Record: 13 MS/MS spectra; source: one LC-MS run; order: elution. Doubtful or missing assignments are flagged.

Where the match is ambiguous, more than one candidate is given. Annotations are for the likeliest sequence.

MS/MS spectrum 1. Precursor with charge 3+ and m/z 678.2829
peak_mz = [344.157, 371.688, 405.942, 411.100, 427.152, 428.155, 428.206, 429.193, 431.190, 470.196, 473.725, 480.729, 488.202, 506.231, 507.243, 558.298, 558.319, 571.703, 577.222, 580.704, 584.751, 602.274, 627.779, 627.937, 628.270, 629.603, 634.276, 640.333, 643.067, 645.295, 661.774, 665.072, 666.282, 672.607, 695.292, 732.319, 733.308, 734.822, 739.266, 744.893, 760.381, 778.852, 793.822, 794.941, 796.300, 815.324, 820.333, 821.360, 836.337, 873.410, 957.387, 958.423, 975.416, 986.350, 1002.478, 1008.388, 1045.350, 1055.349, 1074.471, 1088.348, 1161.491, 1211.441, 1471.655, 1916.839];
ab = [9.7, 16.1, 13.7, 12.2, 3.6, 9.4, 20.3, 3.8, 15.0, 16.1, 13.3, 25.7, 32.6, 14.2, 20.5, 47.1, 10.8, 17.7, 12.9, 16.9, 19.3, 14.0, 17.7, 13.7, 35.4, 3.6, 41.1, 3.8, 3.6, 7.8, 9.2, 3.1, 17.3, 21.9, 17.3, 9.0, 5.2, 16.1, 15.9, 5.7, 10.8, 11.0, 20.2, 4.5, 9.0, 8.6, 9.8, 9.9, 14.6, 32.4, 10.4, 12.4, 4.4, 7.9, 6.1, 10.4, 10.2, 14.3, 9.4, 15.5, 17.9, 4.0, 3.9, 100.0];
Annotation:
* 344.157 = y3 +THS
* 431.190 = y4 +S
* 645.295 = y6 +DV
* 732.319 = y7 +S
* 986.350 = y9 +S[+79.9663]S
* 580.704 = y11++ +SS
* 558.298 = b5
* 873.410 = b8 +NSN
* 480.729 = b9++ +S
* 975.416 = y10-H3PO4
* 488.202 = y10-H3PO4++
* 571.703 = y11-H2O++
* 428.206 = b8-H2O++
* 602.274 = b12-H3PO4++
* 836.337 = b16-H2O++
* 672.607 = precursor-NH3+++
Call: RAQTTNSNSSS[+79.9663]SSDVSTHS (55%); alternatively RAQTTNSNSSSS[+79.9663]SDVSTHS (35%); alternatively another sequence or form (10%)

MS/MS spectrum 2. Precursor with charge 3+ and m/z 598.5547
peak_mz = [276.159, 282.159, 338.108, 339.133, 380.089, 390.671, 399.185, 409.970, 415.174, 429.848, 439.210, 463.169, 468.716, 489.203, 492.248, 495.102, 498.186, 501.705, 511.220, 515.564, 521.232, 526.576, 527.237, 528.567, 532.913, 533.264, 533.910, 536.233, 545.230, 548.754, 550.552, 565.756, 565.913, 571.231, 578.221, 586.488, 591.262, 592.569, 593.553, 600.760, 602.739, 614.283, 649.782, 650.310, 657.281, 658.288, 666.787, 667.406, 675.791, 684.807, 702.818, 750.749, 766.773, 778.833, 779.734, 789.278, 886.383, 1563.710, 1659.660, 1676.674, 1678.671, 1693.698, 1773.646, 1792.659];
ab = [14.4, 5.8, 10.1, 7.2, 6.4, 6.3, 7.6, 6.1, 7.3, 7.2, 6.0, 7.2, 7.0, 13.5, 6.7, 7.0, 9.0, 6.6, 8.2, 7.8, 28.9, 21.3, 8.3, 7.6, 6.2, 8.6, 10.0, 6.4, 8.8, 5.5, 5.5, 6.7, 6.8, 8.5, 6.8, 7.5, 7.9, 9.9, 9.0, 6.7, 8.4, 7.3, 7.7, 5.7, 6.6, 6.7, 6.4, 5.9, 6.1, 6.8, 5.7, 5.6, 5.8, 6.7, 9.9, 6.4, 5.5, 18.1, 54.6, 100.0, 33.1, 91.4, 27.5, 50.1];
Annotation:
* 276.159 = y2 +EK
* 657.281 = y5 +DHE
* 501.705 = y8++ +EDT
* 565.756 = y9++ +K
* 380.089 = b3-H2O
* 399.185 = b4-H3PO4
* 750.749 = b12-H2O++
Call: ETS[+79.9663]VS[+79.9663]KEDTDHEEK (40%); alternatively ET[+79.9663]S[+79.9663]VSKEDTDHEEK (30%); alternatively ET[+79.9663]SVS[+79.9663]KEDTDHEEK (20%)

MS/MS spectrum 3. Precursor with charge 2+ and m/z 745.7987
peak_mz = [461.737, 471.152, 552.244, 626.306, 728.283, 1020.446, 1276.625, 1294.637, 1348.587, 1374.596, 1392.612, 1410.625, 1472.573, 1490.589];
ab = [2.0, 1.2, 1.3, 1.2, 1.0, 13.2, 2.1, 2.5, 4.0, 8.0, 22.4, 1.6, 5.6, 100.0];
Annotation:
* 1020.446 = y8
* 471.152 = b4
* 461.737 = y8-H3PO4++
* 552.244 = y9-H3PO4++
* 1490.589 = precursor
Call: STTT[+79.9663]PPRC[+57.0215]S[+79.9663]PAR (55%); alternatively another sequence or form (45%)

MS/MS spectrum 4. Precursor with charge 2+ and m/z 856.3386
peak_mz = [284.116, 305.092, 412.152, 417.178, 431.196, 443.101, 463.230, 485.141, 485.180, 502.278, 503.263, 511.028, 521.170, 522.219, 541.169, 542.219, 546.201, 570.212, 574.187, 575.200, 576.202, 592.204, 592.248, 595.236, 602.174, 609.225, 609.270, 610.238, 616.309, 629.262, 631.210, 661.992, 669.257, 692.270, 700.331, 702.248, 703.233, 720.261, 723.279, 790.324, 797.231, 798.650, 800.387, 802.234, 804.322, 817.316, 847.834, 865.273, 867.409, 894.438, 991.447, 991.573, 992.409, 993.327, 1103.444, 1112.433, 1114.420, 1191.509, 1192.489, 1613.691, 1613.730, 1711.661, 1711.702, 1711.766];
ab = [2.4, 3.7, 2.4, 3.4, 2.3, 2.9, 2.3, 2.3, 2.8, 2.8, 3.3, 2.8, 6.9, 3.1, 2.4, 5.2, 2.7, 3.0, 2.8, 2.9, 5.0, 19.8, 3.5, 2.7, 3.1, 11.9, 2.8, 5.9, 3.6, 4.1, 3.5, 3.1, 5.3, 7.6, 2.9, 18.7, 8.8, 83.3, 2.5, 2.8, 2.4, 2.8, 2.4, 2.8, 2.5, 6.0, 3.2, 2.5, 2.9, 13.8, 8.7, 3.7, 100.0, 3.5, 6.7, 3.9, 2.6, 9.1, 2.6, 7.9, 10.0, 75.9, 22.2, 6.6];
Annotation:
* 669.257 = y5
* 992.409 = y8 +PPE
* 1191.509 = y10 +AQ
* 305.092 = b3 +SGC[+57.0215]
* 521.170 = b5 +SE
* 592.204 = b6 +A
* 720.261 = b7 +Q
* 817.316 = b8 +P
* 700.331 = y6-H3PO4
* 894.438 = y8-H3PO4
* 1103.444 = y9-NH3
* 574.187 = b6-H2O
* 702.248 = b7-H2O
* 703.233 = b7-NH3
* 1112.433 = b11-H3PO4
* 692.270 = a7
* 1711.661 = precursor
Call: SGC[+57.0215]SEAQPPES[+79.9663]PETR (70%); alternatively SGC[+57.0215]SEAQPPESPET[+79.9663]R (25%)

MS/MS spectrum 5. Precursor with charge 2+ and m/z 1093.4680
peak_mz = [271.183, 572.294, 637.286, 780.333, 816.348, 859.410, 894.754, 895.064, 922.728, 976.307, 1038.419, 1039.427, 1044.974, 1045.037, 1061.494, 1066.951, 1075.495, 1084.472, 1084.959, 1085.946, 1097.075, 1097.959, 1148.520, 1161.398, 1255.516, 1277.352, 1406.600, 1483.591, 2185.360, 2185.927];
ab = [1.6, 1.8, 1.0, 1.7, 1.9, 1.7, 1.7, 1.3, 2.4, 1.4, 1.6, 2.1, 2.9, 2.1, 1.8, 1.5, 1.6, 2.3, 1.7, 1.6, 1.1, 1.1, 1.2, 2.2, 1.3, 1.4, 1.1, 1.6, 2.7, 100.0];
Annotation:
* 780.333 = y8
* 1038.419 = y11 +GNS
* 1483.591 = y15
* 1061.494 = b10
* 1148.520 = b11 +S
* 1406.600 = b14 +GNS
* 1084.472 = precursor-H2O++
* 1084.959 = precursor-NH3++
* 2185.927 = precursor
* 1039.427 = y11 M+1
Call: LSVSSNDTQESGNSSGPS[+79.9663]PGAK (50%); alternatively LSVSSNDTQESGNSS[+79.9663]GPSPGAK (10%); alternatively another sequence or form (40%)

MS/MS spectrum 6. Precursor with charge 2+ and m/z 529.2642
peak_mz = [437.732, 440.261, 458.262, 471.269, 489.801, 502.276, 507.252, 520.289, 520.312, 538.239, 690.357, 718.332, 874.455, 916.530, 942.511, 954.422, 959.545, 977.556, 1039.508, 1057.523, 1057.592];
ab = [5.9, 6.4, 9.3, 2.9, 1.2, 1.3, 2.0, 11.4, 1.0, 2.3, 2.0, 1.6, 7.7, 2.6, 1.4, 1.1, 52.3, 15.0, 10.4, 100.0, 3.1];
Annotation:
* 520.289 = y4
* 538.239 = b4
* 502.276 = y4-H2O
* 690.357 = y6-H3PO4
* 440.261 = b4-H3PO4
* 718.332 = b6-H2O
* 1057.523 = precursor
Call: IRTS[+79.9663]PTFR (85%); alternatively IRT[+79.9663]SPTFR (5%)

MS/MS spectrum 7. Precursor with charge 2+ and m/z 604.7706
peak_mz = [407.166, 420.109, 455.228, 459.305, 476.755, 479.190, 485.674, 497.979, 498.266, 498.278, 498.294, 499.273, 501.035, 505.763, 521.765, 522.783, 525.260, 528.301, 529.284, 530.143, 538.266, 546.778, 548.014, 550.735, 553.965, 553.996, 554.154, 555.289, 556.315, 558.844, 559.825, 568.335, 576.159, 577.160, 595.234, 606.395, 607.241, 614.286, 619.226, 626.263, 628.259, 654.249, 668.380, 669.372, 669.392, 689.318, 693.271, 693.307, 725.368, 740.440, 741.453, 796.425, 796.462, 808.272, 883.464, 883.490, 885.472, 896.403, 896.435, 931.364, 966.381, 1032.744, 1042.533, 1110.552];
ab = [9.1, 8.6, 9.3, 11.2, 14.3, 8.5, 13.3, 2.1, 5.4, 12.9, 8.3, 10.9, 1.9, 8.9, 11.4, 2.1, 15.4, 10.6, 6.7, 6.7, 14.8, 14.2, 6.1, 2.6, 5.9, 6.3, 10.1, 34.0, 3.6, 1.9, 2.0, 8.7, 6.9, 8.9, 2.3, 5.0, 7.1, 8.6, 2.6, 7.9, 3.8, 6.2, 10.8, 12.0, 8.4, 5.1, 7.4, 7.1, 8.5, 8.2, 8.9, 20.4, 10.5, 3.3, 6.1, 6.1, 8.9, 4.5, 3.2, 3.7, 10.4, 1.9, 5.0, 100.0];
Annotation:
* 498.266 = y4
* 555.289 = y5 +G
* 668.380 = y6 +L
* 796.425 = y8 +GA
* 883.464 = y9 +S
* 654.249 = b7
* 538.266 = y5-NH3
Call: TGS[+79.9663]SGALGPPER (60%); alternatively T[+79.9663]GSSGALGPPER (30%); alternatively TGSS[+79.9663]GALGPPER (5%)

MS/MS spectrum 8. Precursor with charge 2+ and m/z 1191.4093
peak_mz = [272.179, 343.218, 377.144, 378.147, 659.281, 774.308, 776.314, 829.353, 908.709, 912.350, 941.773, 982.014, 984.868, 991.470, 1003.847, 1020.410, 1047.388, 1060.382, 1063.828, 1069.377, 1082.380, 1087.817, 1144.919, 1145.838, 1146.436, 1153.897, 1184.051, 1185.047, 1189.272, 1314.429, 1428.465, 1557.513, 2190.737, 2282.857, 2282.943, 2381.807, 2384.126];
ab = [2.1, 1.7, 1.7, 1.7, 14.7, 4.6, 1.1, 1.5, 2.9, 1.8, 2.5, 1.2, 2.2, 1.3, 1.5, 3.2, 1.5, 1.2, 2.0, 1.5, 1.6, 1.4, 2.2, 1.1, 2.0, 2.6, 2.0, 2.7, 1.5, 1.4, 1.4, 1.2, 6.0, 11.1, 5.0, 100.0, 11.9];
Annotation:
* 377.144 = y3 +WDG
* 659.281 = y6 +PGQ
* 774.308 = y7 +D
* 1146.436 = y10 +DEQ
* 1428.465 = y12 +DS[+79.9663]
* 1557.513 = y13 +E
* 1153.897 = b19++
* 1047.388 = b18-H3PO4++
* 2381.807 = precursor
Call: RVSADS[+79.9663]EEDS[+79.9663]DEQDPGQWDG (60%); alternatively RVS[+79.9663]ADSEEDS[+79.9663]DEQDPGQWDG (25%)

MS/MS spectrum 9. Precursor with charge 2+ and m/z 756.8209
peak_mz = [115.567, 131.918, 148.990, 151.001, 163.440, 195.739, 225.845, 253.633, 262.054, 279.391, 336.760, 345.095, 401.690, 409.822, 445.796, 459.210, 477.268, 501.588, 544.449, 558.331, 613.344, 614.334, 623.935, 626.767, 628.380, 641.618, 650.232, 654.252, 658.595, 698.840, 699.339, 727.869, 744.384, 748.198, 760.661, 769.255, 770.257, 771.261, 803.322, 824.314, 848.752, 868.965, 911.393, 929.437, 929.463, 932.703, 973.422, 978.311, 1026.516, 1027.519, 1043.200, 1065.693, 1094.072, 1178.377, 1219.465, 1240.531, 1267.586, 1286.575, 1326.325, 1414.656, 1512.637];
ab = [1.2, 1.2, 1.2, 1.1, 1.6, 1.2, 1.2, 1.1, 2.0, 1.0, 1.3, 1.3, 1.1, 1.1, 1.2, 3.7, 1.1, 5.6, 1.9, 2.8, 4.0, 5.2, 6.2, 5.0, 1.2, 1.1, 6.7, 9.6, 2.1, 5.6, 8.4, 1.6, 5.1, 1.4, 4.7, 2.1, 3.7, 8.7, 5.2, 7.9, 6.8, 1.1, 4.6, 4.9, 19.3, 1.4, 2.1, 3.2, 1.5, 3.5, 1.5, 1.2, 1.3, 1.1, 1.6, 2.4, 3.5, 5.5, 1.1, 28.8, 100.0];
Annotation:
* 613.344 = y7
* 744.384 = y8 +M
* 929.463 = y10 +GQ
* 1026.516 = y11 +P
* 769.255 = b7
* 1267.586 = y14-H3PO4
* 1240.531 = b14-H3PO4
* 1512.637 = precursor
Call: FDGS[+79.9663]PGQMGGGGPLR (90%)

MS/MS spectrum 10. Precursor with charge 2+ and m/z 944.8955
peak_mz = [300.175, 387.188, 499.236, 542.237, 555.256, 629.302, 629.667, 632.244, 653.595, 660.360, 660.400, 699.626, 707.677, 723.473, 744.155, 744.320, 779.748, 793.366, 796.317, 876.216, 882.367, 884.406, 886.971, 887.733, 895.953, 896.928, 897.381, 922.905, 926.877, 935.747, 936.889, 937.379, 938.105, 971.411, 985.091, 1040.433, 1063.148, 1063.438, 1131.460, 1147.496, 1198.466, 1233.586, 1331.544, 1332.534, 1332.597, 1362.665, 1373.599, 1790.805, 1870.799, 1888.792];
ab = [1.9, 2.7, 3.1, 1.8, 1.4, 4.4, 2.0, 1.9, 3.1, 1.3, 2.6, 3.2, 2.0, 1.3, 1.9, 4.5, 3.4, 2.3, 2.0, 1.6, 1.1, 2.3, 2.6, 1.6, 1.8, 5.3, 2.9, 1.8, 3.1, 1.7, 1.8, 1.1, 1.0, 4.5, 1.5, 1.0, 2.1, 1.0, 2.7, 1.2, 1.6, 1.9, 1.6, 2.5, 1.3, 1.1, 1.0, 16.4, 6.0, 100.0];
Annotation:
* 660.360 = y6
* 971.411 = y9 +SGS[+79.9663]
* 1331.544 = y13
* 300.175 = b2 +WL
* 629.302 = b5 +EEA
* 744.320 = b6 +D
* 1040.433 = y10-H2O
* 1233.586 = y13-H3PO4
* 1131.460 = b11-H3PO4
* 1888.792 = precursor
Call: WLEEADSSSGS[+79.9663]PTSIDK (70%); alternatively WLEEADSSS[+79.9663]GSPTSIDK (20%); alternatively another sequence or form (10%)

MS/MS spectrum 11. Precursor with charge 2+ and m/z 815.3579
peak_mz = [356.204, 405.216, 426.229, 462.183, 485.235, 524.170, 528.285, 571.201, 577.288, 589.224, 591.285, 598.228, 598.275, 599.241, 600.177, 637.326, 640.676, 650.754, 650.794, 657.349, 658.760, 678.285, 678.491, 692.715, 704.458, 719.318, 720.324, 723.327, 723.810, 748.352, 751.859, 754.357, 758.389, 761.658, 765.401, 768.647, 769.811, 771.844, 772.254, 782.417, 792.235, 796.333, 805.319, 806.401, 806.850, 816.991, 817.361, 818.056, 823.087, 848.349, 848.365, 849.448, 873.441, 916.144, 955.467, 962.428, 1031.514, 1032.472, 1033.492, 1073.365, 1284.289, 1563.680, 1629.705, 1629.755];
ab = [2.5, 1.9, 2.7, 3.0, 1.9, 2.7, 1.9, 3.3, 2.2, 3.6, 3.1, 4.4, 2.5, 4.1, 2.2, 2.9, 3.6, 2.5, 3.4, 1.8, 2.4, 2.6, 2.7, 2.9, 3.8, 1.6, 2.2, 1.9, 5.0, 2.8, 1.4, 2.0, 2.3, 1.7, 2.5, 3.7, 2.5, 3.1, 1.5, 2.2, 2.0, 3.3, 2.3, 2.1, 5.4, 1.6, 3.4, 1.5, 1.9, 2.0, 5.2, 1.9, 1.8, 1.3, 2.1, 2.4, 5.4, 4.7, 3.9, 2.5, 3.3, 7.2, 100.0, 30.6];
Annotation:
* 719.318 = y6
* 848.365 = y7 +E
* 1032.472 = y9 +AI
* 723.327 = y12++ +GLY[+79.9663]
* 771.844 = y13++ +P
* 598.228 = b5
* 806.850 = precursor-NH3++
* 1629.705 = precursor
Call: SPGLY[+79.9663]AIEEGEQEK (50%); alternatively S[+79.9663]PGLYAIEEGEQEK (35%)

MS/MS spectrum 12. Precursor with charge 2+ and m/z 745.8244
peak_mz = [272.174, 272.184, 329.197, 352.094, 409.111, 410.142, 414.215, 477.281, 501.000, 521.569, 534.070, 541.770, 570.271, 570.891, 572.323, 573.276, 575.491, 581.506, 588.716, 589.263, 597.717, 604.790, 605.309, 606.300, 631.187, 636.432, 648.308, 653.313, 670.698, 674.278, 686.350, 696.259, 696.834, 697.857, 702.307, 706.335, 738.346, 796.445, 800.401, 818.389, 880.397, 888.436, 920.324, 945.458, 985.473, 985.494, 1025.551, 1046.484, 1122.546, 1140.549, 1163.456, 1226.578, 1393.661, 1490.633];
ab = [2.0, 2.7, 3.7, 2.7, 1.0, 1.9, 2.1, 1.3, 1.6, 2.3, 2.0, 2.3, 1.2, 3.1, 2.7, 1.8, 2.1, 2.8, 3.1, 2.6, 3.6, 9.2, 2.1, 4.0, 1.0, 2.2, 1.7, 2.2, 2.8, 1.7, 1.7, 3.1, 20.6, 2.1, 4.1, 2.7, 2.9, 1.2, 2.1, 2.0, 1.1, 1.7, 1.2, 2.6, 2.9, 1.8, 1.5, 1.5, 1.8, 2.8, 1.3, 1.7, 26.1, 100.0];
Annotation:
* 272.174 = y2 +PR
* 329.197 = y3 +G
* 686.350 = y6 +DLE
* 888.436 = y8 +AM
* 985.473 = y9 +P
* 541.770 = y10++ +P
* 570.271 = y11++ +G
* 702.307 = y13++ +PS[+79.9663]
* 352.094 = b3 +SPS[+79.9663]
* 409.111 = b4 +G
* 920.324 = b9
* 1122.546 = y11-NH3
* 604.790 = y12-H3PO4++
* 653.313 = y13-H3PO4++
* 696.834 = precursor-H3PO4++
* 1490.633 = precursor
Call: SPS[+79.9663]GPPAMDLEGPR (98%)

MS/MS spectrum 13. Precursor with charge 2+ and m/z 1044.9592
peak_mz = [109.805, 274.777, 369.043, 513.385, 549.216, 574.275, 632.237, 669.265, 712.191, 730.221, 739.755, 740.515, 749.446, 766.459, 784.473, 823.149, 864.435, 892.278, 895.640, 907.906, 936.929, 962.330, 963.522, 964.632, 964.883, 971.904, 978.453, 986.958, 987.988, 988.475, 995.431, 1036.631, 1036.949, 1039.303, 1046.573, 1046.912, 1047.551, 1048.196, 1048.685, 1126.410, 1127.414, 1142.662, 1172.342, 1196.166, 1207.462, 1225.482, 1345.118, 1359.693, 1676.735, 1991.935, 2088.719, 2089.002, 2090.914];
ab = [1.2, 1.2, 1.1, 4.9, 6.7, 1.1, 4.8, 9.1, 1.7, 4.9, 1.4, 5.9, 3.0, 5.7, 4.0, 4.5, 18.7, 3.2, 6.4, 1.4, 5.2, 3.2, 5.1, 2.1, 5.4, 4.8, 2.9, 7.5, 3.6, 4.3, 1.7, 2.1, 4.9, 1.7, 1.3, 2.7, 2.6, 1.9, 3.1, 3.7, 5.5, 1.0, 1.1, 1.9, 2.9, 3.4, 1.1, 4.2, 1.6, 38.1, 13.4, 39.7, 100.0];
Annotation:
* 864.435 = y7
* 1359.693 = y12
* 1126.410 = b11
* 1225.482 = b12 +V
* 971.904 = b18++
* 766.459 = y7-H3PO4
* 632.237 = b7-H3PO4
* 1207.462 = b12-H2O
Call: S[+79.9663]MGTGDTPGLEVPSS[+79.9663]PLRK (45%); alternatively S[+79.9663]MGTGDTPGLEVPS[+79.9663]SPLRK (10%); alternatively another sequence or form (45%)

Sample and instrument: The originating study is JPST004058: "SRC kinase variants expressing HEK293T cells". The sample under study is from Homo sapiens. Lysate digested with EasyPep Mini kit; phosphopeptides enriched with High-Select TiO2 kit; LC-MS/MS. Protease used: trypsin.